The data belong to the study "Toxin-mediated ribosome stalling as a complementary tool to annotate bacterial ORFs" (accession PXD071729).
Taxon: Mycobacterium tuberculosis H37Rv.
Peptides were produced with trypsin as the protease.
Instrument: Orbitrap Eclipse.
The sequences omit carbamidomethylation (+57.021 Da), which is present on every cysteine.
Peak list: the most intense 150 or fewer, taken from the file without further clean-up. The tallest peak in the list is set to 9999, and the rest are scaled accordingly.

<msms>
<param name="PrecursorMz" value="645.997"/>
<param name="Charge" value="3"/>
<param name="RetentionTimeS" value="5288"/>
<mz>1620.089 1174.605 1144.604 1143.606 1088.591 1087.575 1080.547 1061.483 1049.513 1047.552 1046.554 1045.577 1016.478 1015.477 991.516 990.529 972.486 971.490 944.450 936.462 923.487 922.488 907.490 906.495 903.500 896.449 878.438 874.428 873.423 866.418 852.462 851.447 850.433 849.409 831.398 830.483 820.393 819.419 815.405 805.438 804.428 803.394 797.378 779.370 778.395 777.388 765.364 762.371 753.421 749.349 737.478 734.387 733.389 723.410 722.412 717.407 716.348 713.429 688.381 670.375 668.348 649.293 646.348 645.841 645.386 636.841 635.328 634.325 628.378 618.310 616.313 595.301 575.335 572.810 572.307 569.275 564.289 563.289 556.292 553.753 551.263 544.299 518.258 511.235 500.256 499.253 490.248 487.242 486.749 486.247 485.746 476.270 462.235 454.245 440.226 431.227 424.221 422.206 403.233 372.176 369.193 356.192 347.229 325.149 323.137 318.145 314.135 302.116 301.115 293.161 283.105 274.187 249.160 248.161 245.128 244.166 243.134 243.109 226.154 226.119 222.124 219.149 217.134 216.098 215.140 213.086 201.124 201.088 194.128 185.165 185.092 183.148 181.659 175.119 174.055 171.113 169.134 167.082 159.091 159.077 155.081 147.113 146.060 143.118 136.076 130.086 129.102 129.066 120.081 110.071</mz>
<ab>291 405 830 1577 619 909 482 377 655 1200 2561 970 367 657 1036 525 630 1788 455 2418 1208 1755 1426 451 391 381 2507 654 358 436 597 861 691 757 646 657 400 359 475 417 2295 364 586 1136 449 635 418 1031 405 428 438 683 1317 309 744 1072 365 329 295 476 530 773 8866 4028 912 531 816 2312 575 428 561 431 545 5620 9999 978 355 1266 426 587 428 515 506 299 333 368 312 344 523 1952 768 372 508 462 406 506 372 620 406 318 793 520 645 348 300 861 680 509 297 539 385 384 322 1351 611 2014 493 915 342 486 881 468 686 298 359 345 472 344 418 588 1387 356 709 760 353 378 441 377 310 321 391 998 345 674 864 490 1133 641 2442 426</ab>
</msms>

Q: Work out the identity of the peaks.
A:
147.113,y1 +K
244.166,y2 +P
462.235,y4 +SM
563.289,y5 +T
634.325,y6 +A
733.389,y7 +V
804.428,y8 +A
903.500,y9 +V
990.529,y10 +S
1087.575,y11 +P
544.299,y11++
1174.605,y12 +S
649.293,b6
762.371,b7 +L
849.409,b8 +S
129.102,y1-H2O
130.086,y1-NH3
226.154,y2-H2O
616.313,y6-H2O
185.092,b2-H2O
314.135,b3-H2O
831.398,b8-H2O
1015.477,b10-H2O
318.145,int PGY
431.227,int PGYL
518.258,int PGYLS
136.076,Imm-Y
564.289,y5 M+1
635.328,y6 M+1
734.387,y7 M+1
805.438,y8 M+1
1016.478,b10-H2O M+1

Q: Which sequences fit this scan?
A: TTEPGYLSPSVAVATSMPK
Confidence: secure, 99%

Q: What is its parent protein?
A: Probable cytosol aminopeptidase (pepA, P9WHT3), residues 2 to 20.

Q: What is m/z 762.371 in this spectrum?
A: m/z 762.371: b7, the first 7 residues (TTEPGYL), charge 1+.

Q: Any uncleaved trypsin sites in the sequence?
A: No missed sites.

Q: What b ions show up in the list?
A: b6, b7 and b8.